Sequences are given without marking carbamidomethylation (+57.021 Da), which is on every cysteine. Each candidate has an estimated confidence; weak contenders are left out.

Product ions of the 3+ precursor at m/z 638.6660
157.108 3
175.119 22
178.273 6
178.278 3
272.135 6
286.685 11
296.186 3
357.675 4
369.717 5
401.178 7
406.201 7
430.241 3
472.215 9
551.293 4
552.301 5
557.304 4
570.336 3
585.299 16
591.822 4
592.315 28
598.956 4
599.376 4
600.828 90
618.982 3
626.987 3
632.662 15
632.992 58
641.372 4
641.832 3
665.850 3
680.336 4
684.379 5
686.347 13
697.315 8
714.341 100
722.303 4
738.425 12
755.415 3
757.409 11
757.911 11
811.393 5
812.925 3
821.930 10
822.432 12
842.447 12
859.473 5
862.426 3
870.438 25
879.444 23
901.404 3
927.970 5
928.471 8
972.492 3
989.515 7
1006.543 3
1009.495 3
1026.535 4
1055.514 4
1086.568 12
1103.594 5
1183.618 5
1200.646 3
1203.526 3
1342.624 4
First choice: RDEAIEPPFSAEQLRR
Conf.: 99%
Explained intensity: 86%
Bonds covered: 11 of 15
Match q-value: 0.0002
Organism: Saccharomyces cerevisiae
Measured neutral mass: 1912.976 Da
Stretches of unproven order: S10-E12, Q13-R15
Fragment annotation: b6 at 714.341; y10²⁺ at 600.828; precursor-NH3³⁺ at 632.992; y10-NH3²⁺ at 592.315; b15²⁺ at 870.438; y15²⁺ at 879.444; y1 at 175.119; b5 at 585.299; precursor-H2O³⁺ at 632.662; a6 at 686.347; y9-NH3 at 1086.568; y7-NH3 at 842.447; y14²⁺ 13C at 822.432; y4²⁺ at 286.685; y13²⁺ 13C at 757.911; y13²⁺ at 757.409; y14²⁺ at 821.930; b4 at 472.215; b6-NH3 at 697.315; y8-NH3 at 989.515; b3 at 401.178; b7²⁺ at 406.201; b2 at 272.135; y9²⁺ at 552.301; y7 at 859.473; b7 at 811.393; y9 at 1103.594; y5-NH3 at 684.379; y10-NH3 at 1183.618; b12 at 1342.624; b6²⁺ at 357.675; a5 at 557.304; b9 at 1055.514; y10-H2O²⁺ at 591.822; y6-NH3 at 755.415; y7²⁺ at 430.241; y1-H2O at 157.108; y8 at 1006.543; y14-H2O²⁺ at 812.925; y10 at 1200.646

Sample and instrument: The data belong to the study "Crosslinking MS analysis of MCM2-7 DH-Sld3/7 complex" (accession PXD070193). The sample material stems from Saccharomyces cerevisiae. Experimental condition: run type: fraction series; material: purified MCM2-7 double hexamer-Sld3/Sld7 protein complex; treatment: BS3 crosslinking; dose: 5 mM BS3; extract: tryptic peptides, size exclusion enriched crosslinked peptides; fraction: SEC fraction 10. The peptides result from digestion with trypsin. Note that the instrument was Orbitrap Fusion Lumos.